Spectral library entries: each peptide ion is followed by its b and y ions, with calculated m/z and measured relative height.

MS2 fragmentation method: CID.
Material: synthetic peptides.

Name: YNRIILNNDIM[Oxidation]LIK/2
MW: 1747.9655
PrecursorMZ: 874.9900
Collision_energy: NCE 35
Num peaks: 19
434.215 8 b3
615.336 8 b10 2+
633.400 38 y5
660.383 31 b5
688.853 23 b11 2+
736.437 15 y12 2+
745.395 23 b12 2+
773.467 23 b6
793.458 8 y13 2+
801.937 8 b13 2+
887.510 8 b7
976.513 8 y8
1089.597 8 y9
1116.580 100 b9
1229.664 31 b10
1315.765 8 y11
1376.699 15 b11
1489.783 15 b12
1602.867 15 b13

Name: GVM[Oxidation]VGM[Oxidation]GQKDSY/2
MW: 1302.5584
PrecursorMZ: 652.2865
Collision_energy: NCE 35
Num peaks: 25
269.113 17 y2
304.133 22 b3
384.140 7 y3
403.201 9 b4
451.190 2 y8 2+
460.222 7 b5
460.720 2 b9 2+
500.724 3 y9 2+
512.235 28 y4
518.234 16 b10 2+
561.750 100 b11 2+
574.242 74 y10 2+
607.258 16 b6
623.776 10 y11 2+
640.294 16 y5
664.279 3 b7
697.315 14 y6
792.338 19 b8
844.351 9 y7
901.372 38 y8
920.433 19 b9
1000.440 26 y9
1035.460 21 b10
1122.492 7 b11
1147.476 7 y10

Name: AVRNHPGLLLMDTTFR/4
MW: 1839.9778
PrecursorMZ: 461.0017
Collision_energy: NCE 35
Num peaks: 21
244.802 4 b7 3+
262.645 11 y4 2+
320.158 4 y5 2+
322.187 9 y2
385.679 6 y6 2+
401.566 9 b11 3+
423.235 15 y3
439.908 13 b12 3+
441.257 19 b4
442.221 13 y7 2+
473.591 8 b13 3+
479.783 42 b9 2+
507.273 4 b14 3+
524.283 6 y4
536.325 100 b10 2+
578.316 11 b5
601.845 26 b11 2+
639.310 11 y5
659.358 15 b12 2+
675.369 2 b6
709.882 2 b13 2+

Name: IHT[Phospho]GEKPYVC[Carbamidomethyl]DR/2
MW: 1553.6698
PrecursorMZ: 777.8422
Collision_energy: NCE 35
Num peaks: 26
251.150 37 b2
290.146 15 y2
373.665 1 b6 2+
432.164 26 b3
450.177 12 y3
469.232 6 y7 2+
489.186 2 b4
533.753 6 y8 2+
549.245 10 y4
562.264 4 y9 2+
618.228 38 b5
633.273 2 b10 2+
652.771 24 y10 2+
690.786 4 b11 2+
712.308 8 y5
721.300 19 y11 2+
746.323 49 b6
809.361 100 y6
937.456 39 y7
1006.439 3 b8
1066.499 3 y8
1105.508 14 b9
1123.520 93 y9
1265.538 3 b10
1304.534 9 y10
1380.565 22 b11

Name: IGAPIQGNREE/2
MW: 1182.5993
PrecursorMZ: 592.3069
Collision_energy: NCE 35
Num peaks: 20
171.113 1 b2
242.150 3 b3
339.203 6 b4
433.204 3 y3
452.287 5 b5
454.259 1 b9 2+
471.736 100 y8 2+
507.254 30 y9 2+
518.780 16 b10 2+
535.765 15 y10 2+
547.247 3 y4
580.345 6 b6
604.269 21 y5
732.327 19 y6
845.411 3 y7
907.511 3 b9
942.464 21 y8
1013.501 2 y9
1036.553 2 b10
1070.522 2 y10

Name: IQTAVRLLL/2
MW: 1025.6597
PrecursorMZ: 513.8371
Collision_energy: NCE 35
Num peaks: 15
242.150 35 b2
245.186 4 y2
335.206 2 b6 2+
343.198 8 b3
358.270 1 y3
391.748 17 b7 2+
414.235 3 b4
448.290 90 b8 2+
457.295 7 y8 2+
613.440 11 y5
669.404 6 b6
684.477 16 y6
782.488 14 b7
785.524 100 y7
895.572 7 b8

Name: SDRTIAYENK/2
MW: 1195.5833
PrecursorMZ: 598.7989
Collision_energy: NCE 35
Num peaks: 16
261.156 30 y2
359.167 5 b3
390.198 7 y3
460.215 4 b4
468.725 2 b8 2+
497.769 78 y8 2+
553.262 14 y4
555.283 2 y9 2+
573.299 19 b5
624.299 14 y5
644.336 32 b6
737.383 3 y6
807.400 51 b7
838.430 8 y7
936.442 100 b8
1050.485 26 b9

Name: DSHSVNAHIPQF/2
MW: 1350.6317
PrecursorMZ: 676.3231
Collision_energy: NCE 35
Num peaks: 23
294.145 3 y2
340.125 2 b3
391.198 65 y3
413.714 1 y7 2+
424.686 1 b8 2+
427.157 1 b4
481.228 4 b9 2+
504.282 6 y4
526.226 3 b5
529.754 4 b10 2+
575.294 21 y10 2+
593.784 21 b11 2+
618.810 9 y11 2+
640.269 10 b6
641.341 9 y5
711.306 4 b7
712.378 2 y6
826.421 7 y7
848.365 14 b8
925.489 4 y8
961.449 100 b9
1012.521 8 y9
1058.501 2 b10

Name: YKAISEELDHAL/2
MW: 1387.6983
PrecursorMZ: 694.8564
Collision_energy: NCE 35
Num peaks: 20
292.166 31 b2
340.198 17 y3
363.203 15 b3
455.225 10 y4
476.287 30 b4
513.759 2 y9 2+
549.277 2 y10 2+
563.319 6 b5
568.309 8 y5
593.791 41 b10 2+
613.325 15 y11 2+
629.309 100 b11 2+
821.404 11 b7
826.394 9 y7
913.426 78 y8
934.488 7 b8
1026.510 34 y9
1049.515 18 b9
1097.547 77 y10
1186.574 3 b10

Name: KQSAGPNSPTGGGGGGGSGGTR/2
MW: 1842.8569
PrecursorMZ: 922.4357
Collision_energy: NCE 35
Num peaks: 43
333.188 1 y3
344.193 2 b3
390.210 4 y4
410.189 3 y11 2+
415.230 4 b4
472.251 5 b5
477.242 3 y5
534.263 5 y6
537.750 3 y14 2+
591.284 7 y7
648.306 10 y8
683.347 13 b7
684.319 3 b17 2+
686.814 7 y17 2+
705.327 10 y9
715.324 12 y18 2+
750.843 4 y19 2+
762.349 14 y10
770.379 13 b8
794.359 5 y20 2+
819.370 18 y11
858.388 14 y21 2+
867.432 1 b9
876.392 29 y12
968.480 6 b10
977.440 12 y13
1025.501 4 b11
1074.492 100 y14
1082.522 5 b12
1139.544 2 b13
1161.524 42 y15
1196.565 4 b14
1253.587 3 b15
1275.567 7 y16
1310.608 4 b16
1367.630 1 b17
1372.620 35 y17
1429.641 46 y18
1454.662 3 b18
1500.679 17 y19
1587.711 33 y20
1669.752 2 b21
1715.769 1 y21